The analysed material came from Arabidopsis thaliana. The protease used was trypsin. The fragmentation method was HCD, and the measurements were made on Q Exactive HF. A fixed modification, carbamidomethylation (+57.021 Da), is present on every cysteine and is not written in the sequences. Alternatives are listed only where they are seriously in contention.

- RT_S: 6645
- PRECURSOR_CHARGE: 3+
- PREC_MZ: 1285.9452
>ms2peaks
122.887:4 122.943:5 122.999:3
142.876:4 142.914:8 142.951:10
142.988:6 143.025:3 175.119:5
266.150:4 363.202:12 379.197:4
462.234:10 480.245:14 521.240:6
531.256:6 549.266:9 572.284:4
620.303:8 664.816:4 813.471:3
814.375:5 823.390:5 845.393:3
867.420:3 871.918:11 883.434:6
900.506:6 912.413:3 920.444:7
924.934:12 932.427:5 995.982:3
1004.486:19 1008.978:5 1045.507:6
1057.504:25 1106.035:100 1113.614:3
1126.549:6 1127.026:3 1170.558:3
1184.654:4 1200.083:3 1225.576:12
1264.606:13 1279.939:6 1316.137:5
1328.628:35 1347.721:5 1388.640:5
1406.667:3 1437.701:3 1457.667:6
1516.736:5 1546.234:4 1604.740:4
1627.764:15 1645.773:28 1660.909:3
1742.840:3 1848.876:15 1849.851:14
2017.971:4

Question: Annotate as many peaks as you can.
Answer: 175.119 [y1 +R] | 572.284 [y4 +SFY] | 845.393 [y6 +SW] | 932.427 [y7 +S] | 1045.507 [y8 +L] | 1328.628 [y11 +PGE] | 664.816 [y11++] | 1457.667 [y12 +E] | 1604.740 [y13 +F] | 1848.876 [y15 +PF] | 924.934 [y15++] | 1008.978 [y17++ +PA] | 1057.504 [y18++ +P] | 1106.035 [y19++ +P] | 1170.558 [y20++ +E] | 1316.137 [y22++ +YK] | 1437.701 [y24++ +KD] | 379.197 [b4] | 480.245 [b5 +T] | 867.420 [b9] | 1225.576 [b12 +DKD] | 1388.640 [b13 +Y] | 1516.736 [b14 +K] | 1645.773 [b15 +E] | 823.390 [b15++] | 1742.840 [b16 +P] | 871.918 [b16++] | 920.444 [b17++ +P] | 1004.486 [b19++ +PA] | 1126.549 [b21++ +PF] | 1200.083 [b22++ +F] | 1264.606 [b23++ +E] | 462.234 [b5-H2O] | 549.266 [b6-H2O] | 620.303 [b7-H2O] | 1627.764 [b15-H2O] | 814.375 [b15-H2O++] | 995.982 [b19-NH3++] | 1279.939 [p-H2O+++] | 266.150 [internal PPA] | 363.202 [internal PPPA] | 521.240 [internal PFFE]

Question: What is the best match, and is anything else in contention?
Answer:
- [Gln->pyro-Glu]-QPIGTSAQTDKDYKEPPPAPFFEPGELSSWSFYR	0.99

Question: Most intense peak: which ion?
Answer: The m/z 1106.035 peak is y19++, meaning the last 19 residues (PPPAPFFEPGELSSWSFYR), charge 2+.

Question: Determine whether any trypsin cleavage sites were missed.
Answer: The number of missed sites is 2: after K11 and K14.

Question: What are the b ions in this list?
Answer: b4, b5, b9, b12, b13, b14, b15, b16, b17, b19, b21, b22 and b23.